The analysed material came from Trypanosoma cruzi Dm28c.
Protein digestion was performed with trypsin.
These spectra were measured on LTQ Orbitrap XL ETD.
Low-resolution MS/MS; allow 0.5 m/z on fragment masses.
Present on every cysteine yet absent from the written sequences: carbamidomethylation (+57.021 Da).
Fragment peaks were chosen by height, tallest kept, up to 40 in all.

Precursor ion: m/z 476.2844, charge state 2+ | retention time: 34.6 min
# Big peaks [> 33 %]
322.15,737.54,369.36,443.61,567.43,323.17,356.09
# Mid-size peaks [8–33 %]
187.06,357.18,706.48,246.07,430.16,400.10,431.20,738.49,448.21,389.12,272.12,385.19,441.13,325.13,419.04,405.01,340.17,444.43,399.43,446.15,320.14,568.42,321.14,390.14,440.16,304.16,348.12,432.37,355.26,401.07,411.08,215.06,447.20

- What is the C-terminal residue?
  The residue is lysine (K).

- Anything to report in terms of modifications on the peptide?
  No modification to report.

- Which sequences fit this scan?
  DVGLVAIHK
Reliability: probable, 95%

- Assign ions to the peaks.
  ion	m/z
y5	567.43
y7	737.54
y7^2	369.36
y8^2	419.04
b2	215.06
b3	272.12
b4	385.19
a2	187.06
y5+i	568.42
y7+i	738.49

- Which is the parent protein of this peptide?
  Aldehyde dehydrogenase (TCDM_02137, V5BX52), residues 171 to 179.

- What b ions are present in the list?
  b2, b3 and b4.

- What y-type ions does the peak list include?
  y5, y7 and y8.